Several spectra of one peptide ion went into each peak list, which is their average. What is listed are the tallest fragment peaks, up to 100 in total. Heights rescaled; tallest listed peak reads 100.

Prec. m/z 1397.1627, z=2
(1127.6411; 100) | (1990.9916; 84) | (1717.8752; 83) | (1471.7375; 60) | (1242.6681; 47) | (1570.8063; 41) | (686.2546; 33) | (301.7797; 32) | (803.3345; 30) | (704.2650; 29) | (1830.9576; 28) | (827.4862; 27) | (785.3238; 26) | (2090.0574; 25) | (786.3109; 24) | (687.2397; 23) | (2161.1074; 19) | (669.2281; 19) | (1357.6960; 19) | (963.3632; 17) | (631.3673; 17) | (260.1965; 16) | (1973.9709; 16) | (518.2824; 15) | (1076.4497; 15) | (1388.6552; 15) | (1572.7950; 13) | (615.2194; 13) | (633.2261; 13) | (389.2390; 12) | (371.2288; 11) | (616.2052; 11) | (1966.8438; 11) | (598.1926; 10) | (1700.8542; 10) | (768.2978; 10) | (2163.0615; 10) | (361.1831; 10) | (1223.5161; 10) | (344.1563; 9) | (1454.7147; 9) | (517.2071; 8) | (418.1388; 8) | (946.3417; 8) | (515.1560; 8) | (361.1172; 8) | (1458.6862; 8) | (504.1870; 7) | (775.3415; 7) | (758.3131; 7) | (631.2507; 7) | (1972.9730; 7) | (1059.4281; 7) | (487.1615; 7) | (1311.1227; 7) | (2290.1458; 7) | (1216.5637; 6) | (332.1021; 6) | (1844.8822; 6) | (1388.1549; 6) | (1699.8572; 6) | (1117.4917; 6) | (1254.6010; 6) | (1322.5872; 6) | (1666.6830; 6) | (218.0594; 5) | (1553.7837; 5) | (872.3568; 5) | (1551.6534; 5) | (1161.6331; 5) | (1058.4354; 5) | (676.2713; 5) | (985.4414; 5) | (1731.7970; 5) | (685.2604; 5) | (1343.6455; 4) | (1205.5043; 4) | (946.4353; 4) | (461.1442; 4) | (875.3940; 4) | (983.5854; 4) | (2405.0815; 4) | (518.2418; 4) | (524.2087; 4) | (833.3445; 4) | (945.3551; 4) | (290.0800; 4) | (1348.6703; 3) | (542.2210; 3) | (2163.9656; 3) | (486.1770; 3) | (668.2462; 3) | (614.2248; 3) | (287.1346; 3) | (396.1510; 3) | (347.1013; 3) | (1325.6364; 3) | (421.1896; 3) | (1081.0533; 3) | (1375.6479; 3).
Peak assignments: y2 +LK (260.1965); y3 +E (389.2390); y4 +E (518.2824); y5 +L (631.3673); y7 +PV (827.4862); y8 +R (983.5854); y10 +GS (1127.6411); y11 +D (1242.6681); y12 +D (1357.6960); y13 +N (1471.7375); y14 +V (1570.8063); y15 +F (1717.8752); y16 +I (1830.9576); y17 +C(cam) (1990.9916); y18 +V (2090.0574); y19 +A (2161.1074); y19^2 (1081.0533); y20 +E (2290.1458); y23^2 +NGC(cam) (1311.1227); b3 +TAN (287.1346); b4 +G (344.1563); b5 +C(cam) (504.1870); b6 +E (633.2261); b7 +A (704.2650); b8 +V (803.3345); b9 +C(cam) (963.3632); b10 +I (1076.4497); b11 +F (1223.5161); b12 +V (1322.5872); b14 +ND (1551.6534); b15 +D (1666.6830); b18 +GSR (1966.8438); b22 (2405.0815); y3-18 (371.2288); y13-17 (1454.7147); y14-17 (1553.7837); y15-18 (1699.8572); y15-17 (1700.8542); y17-18 (1972.9730); y17-17 (1973.9709); b5-18 (486.1770); b5-17 (487.1615); b6-18 (615.2194); b6-17 (616.2052); b7-18 (686.2546); b7-17 (687.2397); b8-18 (785.3238); b8-17 (786.3109); b9-18 (945.3551); b9-17 (946.3417); b10-18 (1058.4354); b10-17 (1059.4281); b11-18 (1205.5043); a7 (676.2713); a8 (775.3415); precursor-18^2 (1388.1549); precursor-17^2 (1388.6552); int. GC(cam) (218.0594); int. C(cam)E (290.0800); int. NGC(cam) (332.1021); int. GC(cam)E (347.1013); int. C(cam)EA (361.1172); int. FVN (361.1831); int. GC(cam)EA (418.1388); int. C(cam)IF (421.1896); int. NGC(cam)E (461.1442)
ID: TANGC(cam)EAVC(cam)IFVNDDGSRPVLEELK (prob. 99%)
PTMs: carbamidomethylation on C5 and carbamidomethylation on C9; Molecular formula: C117H189N33O42S2; Monoisotopic mass: 2792.3109 Da; Intensity explained: 83%; Bonds covered: 20 of 24; Protein: D-lactate dehydrogenase (ldhA, P52643); Organism: Escherichia coli; Stretches of unproven order: T1-A2, G16-S17, P19-V20, L24-K25

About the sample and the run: Sample source (organism): Escherichia coli. These are HCD spectra.